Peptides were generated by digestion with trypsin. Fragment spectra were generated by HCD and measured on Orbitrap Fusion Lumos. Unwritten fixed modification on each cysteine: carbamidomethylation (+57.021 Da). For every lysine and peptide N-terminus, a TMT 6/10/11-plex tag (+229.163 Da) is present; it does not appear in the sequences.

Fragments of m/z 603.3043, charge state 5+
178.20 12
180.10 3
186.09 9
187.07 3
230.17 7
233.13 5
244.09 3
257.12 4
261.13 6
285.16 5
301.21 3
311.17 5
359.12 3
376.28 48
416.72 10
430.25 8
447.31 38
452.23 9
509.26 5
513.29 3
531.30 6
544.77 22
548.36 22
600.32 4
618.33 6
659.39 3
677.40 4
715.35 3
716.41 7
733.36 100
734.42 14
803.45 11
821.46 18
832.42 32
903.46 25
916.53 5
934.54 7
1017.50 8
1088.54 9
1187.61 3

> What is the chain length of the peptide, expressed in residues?
The peptide is 25 residues long.

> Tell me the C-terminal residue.
The residue is lysine (K).

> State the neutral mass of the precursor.
The neutral mass is 3011.485 Da, from (m/z − 1.00728) × 5.

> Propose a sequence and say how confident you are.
{"AETSDVANAVLDGADCIM(ox)LSGETAK": "near certain, 99%"}

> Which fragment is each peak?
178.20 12 unassigned
180.10 3 unassigned
186.09 9 int AN
187.07 3 int AD
230.17 7 cleaved tag
233.13 5 int IM(ox)-CO
244.09 3 int DGA
257.12 4 int ANA
261.13 6 int IM(ox)
285.16 5 int VAN
301.21 3 b1
311.17 5 unassigned
359.12 3 int DGAD
376.28 48 y1
416.72 10 unassigned
430.25 8 b2
447.31 38 y2
452.23 9 unassigned
509.26 5 unassigned
513.29 3 b3-H2O
531.30 6 b3
544.77 22 unassigned
548.36 22 y3
600.32 4 b4-H2O
618.33 6 b4
659.39 3 y4-H2O
677.40 4 y4
715.35 3 b5-H2O
716.41 7 y5-H2O
733.36 100 b5
734.42 14 y5
803.45 11 y6-H2O
821.46 18 y6
832.42 32 b6
903.46 25 b7
916.53 5 y7-H2O
934.54 7 y7
1017.50 8 b8
1088.54 9 b9
1187.61 3 b10